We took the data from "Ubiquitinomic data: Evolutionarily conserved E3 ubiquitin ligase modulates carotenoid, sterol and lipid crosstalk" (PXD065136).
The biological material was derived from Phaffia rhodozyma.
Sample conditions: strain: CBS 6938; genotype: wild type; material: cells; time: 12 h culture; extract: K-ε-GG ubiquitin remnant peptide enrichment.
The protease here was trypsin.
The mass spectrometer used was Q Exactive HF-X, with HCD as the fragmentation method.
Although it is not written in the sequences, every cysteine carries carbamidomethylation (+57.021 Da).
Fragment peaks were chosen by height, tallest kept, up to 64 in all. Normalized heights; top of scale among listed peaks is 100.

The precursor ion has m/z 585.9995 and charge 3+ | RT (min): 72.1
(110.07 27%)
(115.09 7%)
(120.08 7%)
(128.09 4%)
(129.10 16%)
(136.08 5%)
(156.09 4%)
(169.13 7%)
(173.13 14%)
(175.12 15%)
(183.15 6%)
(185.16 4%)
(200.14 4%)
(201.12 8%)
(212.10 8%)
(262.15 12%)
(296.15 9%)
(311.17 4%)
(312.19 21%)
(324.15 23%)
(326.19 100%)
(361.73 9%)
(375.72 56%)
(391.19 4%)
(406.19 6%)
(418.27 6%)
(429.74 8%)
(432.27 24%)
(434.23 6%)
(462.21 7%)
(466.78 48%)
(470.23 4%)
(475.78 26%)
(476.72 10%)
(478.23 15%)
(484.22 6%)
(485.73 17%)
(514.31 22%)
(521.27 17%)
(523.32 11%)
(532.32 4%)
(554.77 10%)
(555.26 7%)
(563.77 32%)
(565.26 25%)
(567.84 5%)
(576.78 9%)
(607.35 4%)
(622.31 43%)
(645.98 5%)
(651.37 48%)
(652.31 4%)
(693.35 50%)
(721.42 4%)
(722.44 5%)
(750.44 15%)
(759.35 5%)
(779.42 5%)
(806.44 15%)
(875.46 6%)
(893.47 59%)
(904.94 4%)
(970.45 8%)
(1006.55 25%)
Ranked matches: {"RPFLHVLSLATSTSAR": "99%"}
Mods: none
Molecular formula: C78H130N24O22
Theoretical neutral mass: 1754.9792 Da
Bond coverage: 10 of 15
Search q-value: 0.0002
Protein: acyl-CoA oxidase (A0A0F7ST84)
Organism: Phaffia rhodozyma
Neutral mass: 1754.977 Da
Assigned peaks:
110.07 imm H
120.08 imm F
173.13 internal LS-CO
175.12 y1
201.12 internal LS
326.19 b5^2+
375.72 b6^2+
432.27 b7^2+
434.23 y4
466.78 b8-H2O^2+
475.78 b8^2+
514.31 b4
521.27 y5
523.32 b9-H2O^2+
532.32 b9^2+
567.84 b10^2+
622.31 y6
651.37 b5
693.35 y7
750.44 b6
806.44 y8
875.46 y9-H2O
893.47 y9
1006.55 y10